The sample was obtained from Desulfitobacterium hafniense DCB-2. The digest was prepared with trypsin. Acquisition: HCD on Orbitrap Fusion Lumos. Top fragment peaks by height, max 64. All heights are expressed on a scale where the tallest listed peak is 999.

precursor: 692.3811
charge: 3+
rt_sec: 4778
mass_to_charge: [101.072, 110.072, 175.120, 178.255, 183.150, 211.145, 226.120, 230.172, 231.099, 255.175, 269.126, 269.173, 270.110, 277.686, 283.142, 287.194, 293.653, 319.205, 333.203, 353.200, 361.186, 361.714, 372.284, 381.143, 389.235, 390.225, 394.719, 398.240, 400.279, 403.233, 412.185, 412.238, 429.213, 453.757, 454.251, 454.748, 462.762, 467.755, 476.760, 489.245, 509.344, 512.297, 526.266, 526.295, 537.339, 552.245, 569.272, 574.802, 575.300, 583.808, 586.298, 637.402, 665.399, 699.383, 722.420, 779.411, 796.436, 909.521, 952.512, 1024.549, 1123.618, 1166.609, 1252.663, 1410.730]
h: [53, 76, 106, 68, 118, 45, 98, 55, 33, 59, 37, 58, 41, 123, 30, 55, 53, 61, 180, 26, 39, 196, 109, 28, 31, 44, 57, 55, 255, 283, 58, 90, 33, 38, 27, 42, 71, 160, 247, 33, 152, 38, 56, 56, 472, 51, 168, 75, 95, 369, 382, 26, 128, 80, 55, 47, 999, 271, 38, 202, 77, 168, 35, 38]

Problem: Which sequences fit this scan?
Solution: [+229.1629]-GLHQGTEVDIPLPQGER, probability 99%

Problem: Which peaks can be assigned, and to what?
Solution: y7 = 796.44, b3 = 537.34, y5 = 586.30, b9^2 = 583.81, b6-18^2 = 403.23, y8 = 909.52, b2 = 400.28, b7^2 = 476.76, y9 = 1024.55, b5^2 = 361.71, b4^2 = 333.20, b9 = 1166.61, y5-17 = 569.27, b7-18^2 = 467.76, a3 = 509.34, b4 = 665.40, int IP-28 = 183.15, a2 = 372.28, y1 = 175.12, int PQ = 226.12, b9-17^2 = 575.30, b6^2 = 412.24, y6 = 699.38, y10 = 1123.62, immonium H = 110.07, b9-18^2 = 574.80, b3^2 = 269.17, int PQGE = 412.19, b8^2 = 526.30, b5 = 722.42, intact tag = 230.17, b1 = 287.19, immonium Q = 101.07, y5^2 = 293.65, y7-17 = 779.41, int IP = 211.15, y3 = 361.19, b7 = 952.51, y13 = 1410.73, y11 = 1252.66, int TE = 231.10, y4 = 489.25, int PQG = 283.14, a4 = 637.40, b5-17^2 = 353.20

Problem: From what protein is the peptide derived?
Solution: Cobalt-precorrin-5B C(1)-methyltransferase (cbiD, Q24Q31), residues 40 to 56.